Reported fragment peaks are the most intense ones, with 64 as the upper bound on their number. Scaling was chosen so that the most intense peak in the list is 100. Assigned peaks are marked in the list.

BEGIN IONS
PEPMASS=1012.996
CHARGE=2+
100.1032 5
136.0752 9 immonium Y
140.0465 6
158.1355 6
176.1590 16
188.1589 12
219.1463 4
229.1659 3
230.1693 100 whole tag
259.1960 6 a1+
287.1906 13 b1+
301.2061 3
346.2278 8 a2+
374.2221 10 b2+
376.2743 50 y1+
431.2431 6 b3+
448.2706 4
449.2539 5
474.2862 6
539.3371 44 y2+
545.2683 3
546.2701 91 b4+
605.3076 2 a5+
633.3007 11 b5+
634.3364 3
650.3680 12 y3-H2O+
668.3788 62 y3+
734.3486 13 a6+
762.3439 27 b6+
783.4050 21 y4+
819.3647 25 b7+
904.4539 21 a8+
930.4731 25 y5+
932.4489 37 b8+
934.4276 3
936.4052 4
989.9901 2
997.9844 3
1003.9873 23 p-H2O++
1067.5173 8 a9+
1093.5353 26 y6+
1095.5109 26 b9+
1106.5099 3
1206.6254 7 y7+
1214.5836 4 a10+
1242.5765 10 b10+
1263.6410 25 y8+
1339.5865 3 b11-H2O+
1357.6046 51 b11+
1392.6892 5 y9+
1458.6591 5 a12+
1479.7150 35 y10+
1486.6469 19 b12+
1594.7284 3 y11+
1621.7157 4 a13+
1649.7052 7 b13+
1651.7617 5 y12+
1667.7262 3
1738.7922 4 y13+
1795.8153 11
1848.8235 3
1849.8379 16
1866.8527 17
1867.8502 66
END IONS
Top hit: [TMT6plex]-GSGDSEGLYFDEYK[TMT6plex]
Reliability: almost certain
Alternative assignments: -
Modified residues: a TMT 6/10/11-plex tag on the N-terminus and a TMT 6/10/11-plex tag on K14
Elemental formula: C85[13C]8H135N17[15N]2O31
Calculated monoisotopic mass: 2023.9780 Da
Share of listed intensity explained: 81%
Bonds covered: 13 of 13
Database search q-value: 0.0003
Protein: Xaa-Pro dipeptidyl-peptidase C-terminal domain-containing protein (NEMVEDRAFT_v1g136834, A7SXL0)
Location: 79-92
Taxon: Nematostella vectensis
Precursor neutral mass: 2023.977 Da
Order not shown by the fragments: none

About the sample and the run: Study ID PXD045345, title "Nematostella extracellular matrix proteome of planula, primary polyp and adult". Origin (species): Nematostella vectensis. The sample: material: decellularized mesoglea (extracellular matrix). Enzymatic digestion was performed using trypsin. Instrument = Q Exactive.